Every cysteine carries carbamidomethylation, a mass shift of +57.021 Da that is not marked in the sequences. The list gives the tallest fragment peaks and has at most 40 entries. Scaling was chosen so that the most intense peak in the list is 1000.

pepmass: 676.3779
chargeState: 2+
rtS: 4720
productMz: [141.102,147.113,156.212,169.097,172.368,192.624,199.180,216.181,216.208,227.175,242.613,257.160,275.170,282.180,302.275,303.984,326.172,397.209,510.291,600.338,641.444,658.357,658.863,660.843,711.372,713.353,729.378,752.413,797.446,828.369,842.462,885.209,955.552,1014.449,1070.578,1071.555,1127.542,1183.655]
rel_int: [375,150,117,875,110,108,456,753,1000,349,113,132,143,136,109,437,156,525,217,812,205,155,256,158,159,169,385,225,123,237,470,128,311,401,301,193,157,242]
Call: PALDLLEPVEQK, 0.99
Precursor error: +1.3 ppm | Explained intensity: 57% | Backbone bonds with an ion: 8 of 11 | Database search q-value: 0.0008 | Taxon: Danio rerio | Neutral mass: 1350.741 Da | Residues the ladder does not order: P1-A2, P8-E10
Annotated peaks: b2 = 169.097 | y5 = 600.338 | b4 = 397.209 | y7 = 842.462 | LL-CO internal = 199.180 | y6 = 729.378 | a2 = 141.102 | LL internal = 227.175 | y8 = 955.552 | y9 = 1070.578 | y10 = 1183.655 | b7 = 752.413 | b5 = 510.291 | y6-H2O = 711.372 | EPV internal = 326.172 | y1 = 147.113 | y2 = 275.170 | b3 = 282.180 | y2-H2O = 257.160

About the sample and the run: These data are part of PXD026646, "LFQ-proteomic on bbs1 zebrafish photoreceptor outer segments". The sample was prepared from Danio rerio. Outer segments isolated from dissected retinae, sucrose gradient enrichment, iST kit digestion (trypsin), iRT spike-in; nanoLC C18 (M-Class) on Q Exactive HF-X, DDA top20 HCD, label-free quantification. Recorded for this sample: material: photoreceptor outer segments (retina); genotype: wild type sibling; time: adult, 5 months; extract: sucrose gradient enriched outer segments. The proteins had been digested by trypsin. Fragmentation type: HCD.